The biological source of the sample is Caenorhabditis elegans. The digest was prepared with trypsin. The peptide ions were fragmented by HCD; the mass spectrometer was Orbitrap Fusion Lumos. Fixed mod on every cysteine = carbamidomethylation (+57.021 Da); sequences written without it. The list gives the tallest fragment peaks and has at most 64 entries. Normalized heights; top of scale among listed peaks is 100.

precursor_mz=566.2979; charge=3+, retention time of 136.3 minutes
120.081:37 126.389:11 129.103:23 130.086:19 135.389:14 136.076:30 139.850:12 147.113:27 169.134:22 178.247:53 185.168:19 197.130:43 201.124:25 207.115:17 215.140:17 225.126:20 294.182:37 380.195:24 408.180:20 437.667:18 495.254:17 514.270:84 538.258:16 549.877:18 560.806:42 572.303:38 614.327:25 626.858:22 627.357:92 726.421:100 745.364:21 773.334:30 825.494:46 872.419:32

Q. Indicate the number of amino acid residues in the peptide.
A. The peptide has 15 residues.

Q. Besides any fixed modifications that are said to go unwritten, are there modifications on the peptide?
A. No, none to report.

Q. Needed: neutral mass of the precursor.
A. By the relation M = (m/z − 1.00728) × 3, M is 1695.872 Da.

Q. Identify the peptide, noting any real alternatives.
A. ELQESADVVVIGYFK
How sure: secure, 99%

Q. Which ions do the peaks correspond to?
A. 726.421 -> y6, 627.357 -> y5, 514.270 -> y4, 825.494 -> y7, 294.182 -> y2, 120.081 -> Imm-F, 773.334 -> b7, 136.076 -> Imm-Y, 147.113 -> y1, 129.103 -> y1-18, 225.126 -> b2-18, 130.086 -> y1-17, 215.140 -> a2